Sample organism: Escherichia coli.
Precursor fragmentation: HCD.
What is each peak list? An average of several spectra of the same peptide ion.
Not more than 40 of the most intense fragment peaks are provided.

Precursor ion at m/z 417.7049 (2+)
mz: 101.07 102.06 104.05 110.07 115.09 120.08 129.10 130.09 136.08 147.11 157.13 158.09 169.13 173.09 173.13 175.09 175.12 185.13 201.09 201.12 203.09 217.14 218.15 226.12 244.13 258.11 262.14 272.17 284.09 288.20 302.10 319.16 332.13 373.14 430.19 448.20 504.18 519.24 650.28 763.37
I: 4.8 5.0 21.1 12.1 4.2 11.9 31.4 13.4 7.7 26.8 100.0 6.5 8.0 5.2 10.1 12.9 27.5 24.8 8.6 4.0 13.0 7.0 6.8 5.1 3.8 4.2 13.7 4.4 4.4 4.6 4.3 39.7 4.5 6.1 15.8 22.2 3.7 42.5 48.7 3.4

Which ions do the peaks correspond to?
- E immonium, 102.06
- M immonium, 104.05
- y(1)-H2O, 129.10
- y(1)-NH3, 130.09
- y(1), 147.11
- a(2), 157.13
- internal AE-CO, 173.09
- internal MA-CO, 175.09
- b(2), 185.13
- internal AE, 201.09
- internal MA, 203.09
- y(2)-H2O, 244.13
- internal AEG, 258.11
- y(2), 262.14
- internal EGD-H2O, 284.09
- internal EGD, 302.10
- y(3), 319.16
- internal MAE, 332.13
- internal AEGD, 373.14
- y(4)-H2O, 430.19
- y(4), 448.20
- y(5), 519.24
- y(6), 650.28
- y(7), 763.37

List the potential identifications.
ALMAEGDK
P(correct): 0.99
Runners-up: n/a

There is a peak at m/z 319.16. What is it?
At m/z 319.16: y(3), corresponding to the last 3 residues (GDK), charge 1+.